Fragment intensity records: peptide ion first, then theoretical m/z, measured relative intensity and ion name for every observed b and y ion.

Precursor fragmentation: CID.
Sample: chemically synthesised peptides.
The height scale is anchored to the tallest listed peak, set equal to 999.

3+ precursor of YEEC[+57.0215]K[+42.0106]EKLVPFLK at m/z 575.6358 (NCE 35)
293.113 110 (b2), 422.156 10 (b3), 422.786 20 (y7++), 487.308 10 (y8++), 504.318 120 (y4), 505.218 40 (b7++)
561.760 30 (b8++), 603.386 30 (y5), 611.295 10 (b9++), 652.376 130 (y10++), 716.897 999 (y11++), 781.418 240 (y12++)
881.335 20 (b6)

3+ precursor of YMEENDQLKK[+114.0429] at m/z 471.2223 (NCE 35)
251.671 40 (y3++), 261.156 70 (y1), 295.111 290 (b2), 315.700 80 (y4++), 373.214 110 (y5++), 389.251 420 (y2)
424.154 180 (b3), 430.235 150 (y6++), 494.757 130 (y7++), 502.335 599 (y3), 553.196 200 (b4), 559.278 999 (y8++)
576.255 50 (b9++), 624.798 559 (y9++), 630.393 120 (y4), 667.239 130 (b5), 745.420 40 (y5), 782.266 110 (b6)
910.325 80 (b7), 988.506 10 (y7), 1023.409 10 (b8)

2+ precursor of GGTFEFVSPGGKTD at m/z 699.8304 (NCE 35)
235.092 50 (y2), 363.187 30 (y3), 420.209 20 (y4), 454.230 20 (y9++), 477.230 40 (y5), 492.209 60 (b5)
574.283 969 (y6), 592.285 70 (y11++), 633.312 240 (b13++), 639.277 80 (b6), 642.809 80 (y12++), 661.315 999 (y7)
671.320 20 (y13++), 738.346 390 (b7), 760.384 190 (y8), 825.378 440 (b8), 907.452 250 (y9), 922.430 20 (b9)
979.452 20 (b10), 1036.495 150 (y10), 1164.568 170 (b12), 1183.563 20 (y11)

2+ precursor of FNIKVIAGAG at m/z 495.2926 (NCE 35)
147.076 20 (y2), 204.098 60 (y3), 262.119 190 (b2), 275.135 120 (y4), 358.229 20 (b6++), 364.737 20 (y8++)
375.203 100 (b3), 388.219 60 (y5), 393.747 60 (b7++), 421.758 30 (y9++), 422.258 110 (b8++), 457.777 999 (b9++)
487.287 70 (y6), 503.298 20 (b4), 602.366 90 (b5), 615.382 220 (y7), 715.450 260 (b6), 728.466 250 (y8)
786.487 270 (b7), 842.509 30 (y9), 843.509 180 (b8)

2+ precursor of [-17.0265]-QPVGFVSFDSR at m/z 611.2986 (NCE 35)
262.151 310 (y2), 365.182 90 (b4), 377.178 90 (y3), 507.256 90 (y9++), 512.250 999 (b5), 524.246 110 (y4)
698.351 70 (b7), 710.347 659 (y6), 845.419 10 (b8), 857.415 20 (y7), 914.437 80 (y8), 960.446 20 (b9)
1047.478 10 (b10)

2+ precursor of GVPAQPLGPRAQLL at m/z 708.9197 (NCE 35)
453.246 40 (b5), 546.830 20 (y10++), 550.298 20 (b6), 586.830 40 (b12++), 630.875 999 (y12++), 643.372 80 (b13++)
663.382 20 (b7), 680.409 20 (y13++), 697.436 20 (y6), 754.457 40 (y7), 964.594 240 (y9), 1092.652 20 (y10)

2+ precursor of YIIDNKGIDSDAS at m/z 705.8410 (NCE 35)
277.155 220 (b2), 292.114 20 (y3), 379.146 80 (y4), 390.239 90 (b3), 396.690 20 (y8++), 453.712 10 (y9++)
459.258 20 (b8++), 494.173 100 (y5), 505.266 80 (b4), 511.225 20 (y10++), 516.772 150 (b9++), 560.288 30 (b10++)
567.767 140 (y11++), 607.257 40 (y6), 617.801 460 (b11++), 619.309 250 (b5), 624.309 70 (y12++), 653.320 999 (b12++)
664.278 90 (y7), 747.404 60 (b6), 792.373 90 (y8), 804.425 30 (b7), 906.416 130 (y9), 917.509 420 (b8)
1021.443 280 (y10), 1032.536 160 (b9), 1119.568 70 (b10), 1134.527 509 (y11), 1234.595 80 (b11)

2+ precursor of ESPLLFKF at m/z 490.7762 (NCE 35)
166.086 240 (y1), 217.082 40 (b2), 277.670 20 (y4++), 294.181 729 (y2), 314.135 20 (b3), 382.739 569 (y6++)
408.237 230 (b7++), 426.255 20 (y7++), 427.219 30 (b4), 441.250 999 (y3), 540.303 60 (b5), 554.334 270 (y4)
667.418 40 (y5), 687.371 80 (b6), 764.471 160 (y6), 815.466 220 (b7)

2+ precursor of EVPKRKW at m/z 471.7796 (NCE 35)
229.118 28 (b2), 357.724 999 (y5++), 369.735 166 (b6++), 407.258 222 (y6++), 454.266 111 (b4), 489.293 28 (y3)
714.441 250 (y5)